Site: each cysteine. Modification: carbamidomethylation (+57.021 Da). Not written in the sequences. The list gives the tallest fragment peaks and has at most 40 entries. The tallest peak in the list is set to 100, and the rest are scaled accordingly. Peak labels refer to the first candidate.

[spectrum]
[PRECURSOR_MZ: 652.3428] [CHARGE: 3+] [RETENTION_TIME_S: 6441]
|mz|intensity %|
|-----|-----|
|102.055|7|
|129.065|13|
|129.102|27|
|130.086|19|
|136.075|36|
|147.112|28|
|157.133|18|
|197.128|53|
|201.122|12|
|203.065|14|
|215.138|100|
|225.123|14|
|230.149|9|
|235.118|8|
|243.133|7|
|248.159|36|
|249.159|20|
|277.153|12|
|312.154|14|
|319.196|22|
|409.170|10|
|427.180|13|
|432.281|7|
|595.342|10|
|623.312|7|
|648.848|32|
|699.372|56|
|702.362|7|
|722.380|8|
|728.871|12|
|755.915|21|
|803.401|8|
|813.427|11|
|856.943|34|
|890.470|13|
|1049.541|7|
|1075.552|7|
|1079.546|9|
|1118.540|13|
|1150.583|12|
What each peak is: 215.14 -> a(2) | 699.37 -> y(12)(2+) | 136.08 -> imm. Y | 248.16 -> y(2) | 856.94 -> y(15)(2+) | 648.85 -> y(11)(2+) | 147.11 -> y(1) | 129.10 -> y(1)-18 | 319.20 -> y(3) | 755.92 -> y(13)(2+) | 249.16 -> YL-28 internal | 130.09 -> y(1)-17 | 203.07 -> SD internal | 312.15 -> b(3)-18 | 225.12 -> b(2)-18 | 427.18 -> b(4)-18 | 201.12 -> IS internal | 277.15 -> YL internal | 813.43 -> y(14)(2+) | 595.34 -> y(5) | 230.15 -> y(2)-18 | 432.28 -> y(4) | 243.13 -> b(2) | 102.06 -> a(1)
Top hit: EISDITGPYRIDYLATK
Assignment confidence: confident, 99%
Alternatives: none
PTMs: none; Mass error: +0.9 ppm; Cleavages seen: 10 of 16; Measured neutral mass: 1954.007 Da; Residues whose order the peaks leave open: E1-I2, G7-D12

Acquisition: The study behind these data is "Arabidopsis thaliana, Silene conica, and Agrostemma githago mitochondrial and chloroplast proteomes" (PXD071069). Sample details: organism: Arabidopsis thaliana; strain: Col-0; material: purified chloroplasts from rosette leaves; time: about 9 weeks after sowing; medium: potting mix, short day (10 h light); extract: PreOmics iST lysis, S-trap tryptic digest. Enzyme: trypsin. These are HCD spectra acquired on Q Exactive HF.